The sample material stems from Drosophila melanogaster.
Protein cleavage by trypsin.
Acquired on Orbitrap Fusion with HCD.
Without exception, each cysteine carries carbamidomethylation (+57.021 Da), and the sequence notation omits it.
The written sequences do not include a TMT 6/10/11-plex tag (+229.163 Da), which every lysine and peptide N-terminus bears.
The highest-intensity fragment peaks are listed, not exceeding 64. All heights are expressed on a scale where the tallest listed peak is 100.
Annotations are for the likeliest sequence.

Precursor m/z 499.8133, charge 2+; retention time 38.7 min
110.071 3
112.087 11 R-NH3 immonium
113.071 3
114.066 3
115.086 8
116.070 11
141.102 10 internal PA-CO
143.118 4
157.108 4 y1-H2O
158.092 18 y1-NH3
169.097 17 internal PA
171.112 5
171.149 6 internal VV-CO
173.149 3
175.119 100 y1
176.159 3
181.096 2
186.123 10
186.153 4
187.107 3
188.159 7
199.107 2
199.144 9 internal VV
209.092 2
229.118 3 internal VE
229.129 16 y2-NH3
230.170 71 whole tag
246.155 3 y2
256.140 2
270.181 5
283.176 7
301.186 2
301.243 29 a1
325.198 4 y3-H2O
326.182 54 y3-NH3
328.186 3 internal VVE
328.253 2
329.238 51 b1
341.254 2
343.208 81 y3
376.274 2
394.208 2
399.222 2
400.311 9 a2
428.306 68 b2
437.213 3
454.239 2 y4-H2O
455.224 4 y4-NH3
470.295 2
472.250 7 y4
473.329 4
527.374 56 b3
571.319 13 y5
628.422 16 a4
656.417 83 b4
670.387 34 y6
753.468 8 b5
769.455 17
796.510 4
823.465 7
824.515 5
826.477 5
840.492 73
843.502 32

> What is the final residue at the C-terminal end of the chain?
It is arginine (R).

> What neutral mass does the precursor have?
997.612 Da. Working: subtract the proton mass 1.00728 from the m/z, then multiply by 2.

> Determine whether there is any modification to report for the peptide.
No, none to report.

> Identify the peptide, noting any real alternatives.
VVVEPAR
Reliability: almost certain

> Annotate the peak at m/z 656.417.
m/z 656.417 represents b4, namely the first 4 residues (VVVE), charge 1+.

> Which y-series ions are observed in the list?
y1, y2, y3, y4, y5 and y6.

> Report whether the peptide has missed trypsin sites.
No.